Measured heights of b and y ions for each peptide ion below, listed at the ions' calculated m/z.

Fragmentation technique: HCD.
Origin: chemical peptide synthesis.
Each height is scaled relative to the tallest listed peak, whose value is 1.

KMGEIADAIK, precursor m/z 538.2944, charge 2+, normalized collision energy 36
BEGIN PEAKS
147.113;0.780 <y1>
260.143;0.115 <b2>
260.197;0.219 <y2>
331.234;0.406 <y3>
373.181;0.016 <b7 2+>
446.207;0.078 <b4>
446.261;0.185 <y4>
517.298;0.229 <y5>
559.291;0.107 <b5>
630.382;0.147 <y6>
745.355;0.330 <b7>
759.425;0.055 <y7>
816.446;1.000 <y8>
929.476;0.122 <b9>
947.487;0.669 <y9>
END PEAKS

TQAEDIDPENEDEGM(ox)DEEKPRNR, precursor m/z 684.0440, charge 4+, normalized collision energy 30
BEGIN PEAKS
175.119;0.077 <y1>
230.114;0.697 <b2>
301.151;0.217 <b3>
335.709;0.067 <y5 2+>
416.531;0.036 <y10 3+>
430.193;0.122 <b4>
464.752;0.086 <y7 2+>
522.265;0.071 <y8 2+>
542.316;0.037 <y4>
545.220;0.302 <b5>
578.916;0.082 <y14 3+>
595.783;0.042 <y9 2+>
624.294;0.298 <y10 2+>
654.282;1.000 <y16 3+>
658.304;0.182 <b6>
688.815;0.358 <y11 2+>
692.624;0.132 <y17 3+>
746.328;0.525 <y12 2+>
773.331;0.406 <b7>
810.850;0.286 <y13 2+>
835.354;0.110 <y21 3+>
867.871;0.565 <y14 2+>
932.392;0.160 <y15 2+>
980.919;0.628 <y16 2+>
999.427;0.060 <b9>
1038.432;0.215 <y17 2+>
1152.488;0.061 <y19 2+>
END PEAKS

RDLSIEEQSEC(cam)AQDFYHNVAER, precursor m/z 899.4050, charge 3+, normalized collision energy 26
BEGIN PEAKS
175.119;0.529 <y1>
363.188;0.172 <y6 2+>
375.199;0.531 <y3>
444.720;0.218 <y7 2+>
474.267;0.179 <y4>
518.254;0.311 <y8 2+>
575.767;0.242 <y9 2+>
585.336;0.223 <b5>
588.310;0.761 <y5>
675.315;0.260 <y11 2+>
714.378;0.504 <b6>
725.369;1.000 <y6>
755.331;0.733 <y12 2+>
843.421;0.240 <b7>
863.368;0.201 <y14 2+>
888.432;0.708 <y7>
971.479;0.306 <b8>
1035.501;0.535 <y8>
1054.953;0.238 <b17 2+>
1058.511;0.214 <b9>
1111.974;0.489 <b18 2+>
1150.528;0.955 <y9>
1161.508;0.519 <b19 2+>
1187.554;0.226 <b10>
1197.027;0.208 <b20 2+>
1261.548;0.642 <b21 2+>
1278.586;0.545 <y10>
1418.622;0.194 <b12>
END PEAKS

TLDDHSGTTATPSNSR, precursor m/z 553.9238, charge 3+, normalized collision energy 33
BEGIN PEAKS
175.119;0.038 <y1>
215.139;0.083 <b2>
280.643;0.384 <y5 2+>
331.167;0.063 <y6 2+>
376.194;0.030 <y3>
463.226;0.139 <y4>
500.223;0.023 <b10 2+>
550.746;0.015 <b11 2+>
560.279;1.000 <y5>
582.252;0.032 <b5>
599.273;0.021 <b12 2+>
661.326;0.155 <y6>
665.803;0.014 <y13 2+>
669.284;0.020 <b6>
723.316;0.065 <y14 2+>
726.305;0.036 <b7>
732.363;0.055 <y7>
827.353;0.054 <b8>
833.411;0.017 <y8>
928.401;0.035 <b9>
999.438;0.103 <b10>
1100.485;0.023 <b11>
END PEAKS

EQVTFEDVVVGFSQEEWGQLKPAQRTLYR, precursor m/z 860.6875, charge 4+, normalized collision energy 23
BEGIN PEAKS
175.119;0.109 <y1>
258.108;0.927 <b2>
357.177;0.323 <b3>
458.225;0.140 <b4>
502.785;0.282 <y8 2+>
566.833;0.060 <y9 2+>
625.667;0.033 <y15 3+>
697.364;0.105 <y17 3+>
715.915;0.173 <y12 2+>
734.336;0.055 <b6>
746.387;0.186 <y18 3+>
765.394;0.614 <y19 3+>
798.417;0.544 <y20 3+>
808.955;0.140 <y13 2+>
831.440;0.406 <y21 3+>
849.362;0.066 <b7>
864.462;0.148 <y22 3+>
873.476;0.166 <y14 2+>
902.805;0.169 <y23 3+>
937.997;0.240 <y15 2+>
945.819;0.252 <y24 3+>
948.431;0.136 <b8>
994.842;0.212 <y25 3+>
1002.026;0.083 <y16 2+>
1028.524;0.282 <y26 3+>
1045.542;0.355 <y17 2+>
1047.499;0.140 <b9>
1061.547;0.130 <y27 3+>
1119.077;0.156 <y18 2+>
1147.587;1.000 <y19 2+>
1197.122;0.483 <y20 2+>
1246.656;0.219 <y21 2+>
1353.703;0.058 <y23 2+>
1418.225;0.040 <y24 2+>
END PEAKS